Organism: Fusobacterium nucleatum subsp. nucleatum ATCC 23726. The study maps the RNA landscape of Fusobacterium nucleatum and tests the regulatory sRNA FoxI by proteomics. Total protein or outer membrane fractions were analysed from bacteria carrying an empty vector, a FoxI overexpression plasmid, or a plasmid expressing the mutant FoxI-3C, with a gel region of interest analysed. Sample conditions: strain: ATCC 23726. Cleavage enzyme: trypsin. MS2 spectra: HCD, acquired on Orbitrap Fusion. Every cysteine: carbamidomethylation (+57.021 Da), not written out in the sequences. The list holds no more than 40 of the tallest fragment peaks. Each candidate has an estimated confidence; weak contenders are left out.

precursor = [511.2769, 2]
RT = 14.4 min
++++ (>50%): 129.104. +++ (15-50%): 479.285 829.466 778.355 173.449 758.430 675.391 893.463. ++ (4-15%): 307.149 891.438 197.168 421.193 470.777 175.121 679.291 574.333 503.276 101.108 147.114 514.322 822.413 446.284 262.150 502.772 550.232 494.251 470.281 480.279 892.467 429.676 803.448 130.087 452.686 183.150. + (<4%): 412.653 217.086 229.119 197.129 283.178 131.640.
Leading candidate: KAM[Oxidation]TQAISR
Confidence: 0.99
Calculated monoisotopic mass: 1020.5386 Da
Intensity explained: 25%
Protein match: Small ribosomal subunit protein uS3 (rpsC, Q8RIG1)
Species: Fusobacterium nucleatum
Stretches of unproven order: A6-I7
Annotation:
- 101.108: a1
- 175.121: y1
- 262.150: y2
- 283.178: b3-CH4SO
- 446.284: y4
- 479.285: prec-CH4SO++
- 502.772: prec-NH3++
- 574.333: y5
- 675.391: y6
- 822.413: y7
- 893.463: y8